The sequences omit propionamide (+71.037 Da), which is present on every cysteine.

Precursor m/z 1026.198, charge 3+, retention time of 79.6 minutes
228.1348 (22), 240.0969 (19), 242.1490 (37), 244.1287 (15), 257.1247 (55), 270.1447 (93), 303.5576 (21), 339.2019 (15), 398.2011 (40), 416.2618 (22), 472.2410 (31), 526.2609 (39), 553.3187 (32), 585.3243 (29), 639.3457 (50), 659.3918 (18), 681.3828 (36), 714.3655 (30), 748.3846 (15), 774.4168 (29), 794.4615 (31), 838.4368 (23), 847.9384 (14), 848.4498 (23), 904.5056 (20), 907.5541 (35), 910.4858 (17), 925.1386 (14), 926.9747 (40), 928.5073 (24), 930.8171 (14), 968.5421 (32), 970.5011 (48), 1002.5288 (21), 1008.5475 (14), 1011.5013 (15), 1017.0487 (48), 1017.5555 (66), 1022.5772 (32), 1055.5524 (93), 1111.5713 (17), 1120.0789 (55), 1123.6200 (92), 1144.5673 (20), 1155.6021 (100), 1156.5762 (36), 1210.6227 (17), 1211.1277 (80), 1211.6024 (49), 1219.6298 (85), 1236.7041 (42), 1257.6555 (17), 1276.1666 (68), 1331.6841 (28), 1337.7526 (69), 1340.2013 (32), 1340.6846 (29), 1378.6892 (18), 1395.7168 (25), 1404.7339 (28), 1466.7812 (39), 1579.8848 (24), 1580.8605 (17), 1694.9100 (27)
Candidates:
1. [Formyl]-AAVQQLQAEGLSPLFHQLDIDDRQSIR (0.85)
Mods: formylation on the N-terminus | Molecular formula: C133H214N40O44 | Calculated monoisotopic mass: 3075.5738 Da | Cleavages seen: 13 of 26 | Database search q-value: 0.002 | Precursor neutral mass: 3075.572 Da | Order not shown by the fragments: A1-V3, G10-L11, P13-F15, H16-D19, I20-D21, R23-R27
Explained peaks: 228.13 [internal-VQ], 242.15 [a3], 257.12 [internal-QQ], 270.14 [b3], 398.20 [b4], 526.26 [b5], 639.35 [b6], 659.39 [y5], 748.38 [y12^2], 774.42 [y6], 838.44 [b8], 926.97 [y15^2], 970.50 [y16^2], 1002.53 [y8], 1055.55 [y18^2], 1111.57 [y19-NH3^2], 1120.08 [y19^2], 1155.60 [y20^2], 1210.62 [y21-H2O^2], 1211.13 [y21-NH3^2], 1219.63 [y21^2], 1276.17 [y22^2], 1331.68 [y23-NH3^2], 1340.20 [y23^2], 1340.68 [y11-H2O], 1395.72 [y24-NH3^2]

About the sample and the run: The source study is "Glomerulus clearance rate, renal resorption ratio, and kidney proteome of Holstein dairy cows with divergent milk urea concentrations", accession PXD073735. Taxon: Bos taurus. Sample details: strain: German Holstein; material: kidney cortex and medulla; medium: total mixed ration, 15% crude protein. Proteins were proteolysed with trypsin. The instrument in this experiment was Q Exactive HF.